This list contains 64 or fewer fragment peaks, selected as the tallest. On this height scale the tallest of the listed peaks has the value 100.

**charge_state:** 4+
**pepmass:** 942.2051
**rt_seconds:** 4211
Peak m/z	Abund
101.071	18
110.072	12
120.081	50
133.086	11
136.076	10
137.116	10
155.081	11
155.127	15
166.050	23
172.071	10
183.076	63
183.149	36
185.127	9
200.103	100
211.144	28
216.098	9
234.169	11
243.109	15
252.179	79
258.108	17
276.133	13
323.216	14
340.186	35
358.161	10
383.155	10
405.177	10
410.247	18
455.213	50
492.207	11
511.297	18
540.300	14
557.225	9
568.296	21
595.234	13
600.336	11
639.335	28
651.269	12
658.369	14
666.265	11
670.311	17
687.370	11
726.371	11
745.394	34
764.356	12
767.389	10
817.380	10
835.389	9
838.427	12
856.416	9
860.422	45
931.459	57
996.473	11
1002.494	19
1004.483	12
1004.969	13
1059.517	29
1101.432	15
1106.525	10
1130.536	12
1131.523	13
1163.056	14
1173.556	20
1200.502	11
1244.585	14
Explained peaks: 155.127 [y1 +K(+8.01)]; 252.179 [y2 +P]; 323.216 [y3 +A]; 511.297 [y5 +TS]; 658.369 [y6 +F]; 745.394 [y7 +S]; 860.422 [y8 +D]; 931.459 [y9 +A]; 1002.494 [y10 +A]; 1059.517 [y11 +G]; 1173.556 [y12 +N]; 1244.585 [y13 +A]; 1004.483 [y20 2+]; 200.103 [b2 +AQ]; 767.389 [b7]; 838.427 [b8 +A]; 137.116 [y1-H2O]; 234.169 [y2-H2O]; 183.076 [b2-NH3]; 1131.523 [b21-H2O 2+]; 155.081 [int. PG]; 172.071 [int. NG]; 183.149 [int. PL-CO]; 185.127 [int. LA]; 211.144 [int. PL]; 216.098 [int. SQ]; 243.109 [int. ANG]; 258.108 [int. QE]; 276.133 [int. FQ]; 340.186 [int. PLE]; 358.161 [int. LED]; 405.177 [int. FQE]; 455.213 [int. PLED]; 492.207 [int. SFQE]; 568.296 [int. PLEDL]; 639.335 [int. PLEDLA]; 651.269 [int. PGHTEE]; 101.071 [imm(Q)]; 110.072 [imm(H)]; 120.081 [imm(F)]
Hits:
1. AQPLEDLASFQELSQTPGHTEELANGAADSFTSAPK(+8.01) (fairly high)
Mods: a heavy SILAC label on K36
Bonds covered: 16 of 35
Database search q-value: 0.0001
Protein's organism: Homo sapiens
Observed mass: 3764.791 Da
Order taken from the database: A1-Q2, P3-L7, S9-T16, P17-L23, T32-S33

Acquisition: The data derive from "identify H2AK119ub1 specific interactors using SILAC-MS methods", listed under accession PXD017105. The sample was taken from Homo sapiens. The sample: strain: HEK293T; material: nuclear extract pull-down; extract: mononucleosome pull-down, in-gel digest; bait: H2AK119ub1 mononucleosome and unmodified H2A mononucleosome mixed. Proteins were subjected to digestion with trypsin. Mass spectrometer: Q Exactive. Fragmentation method: HCD.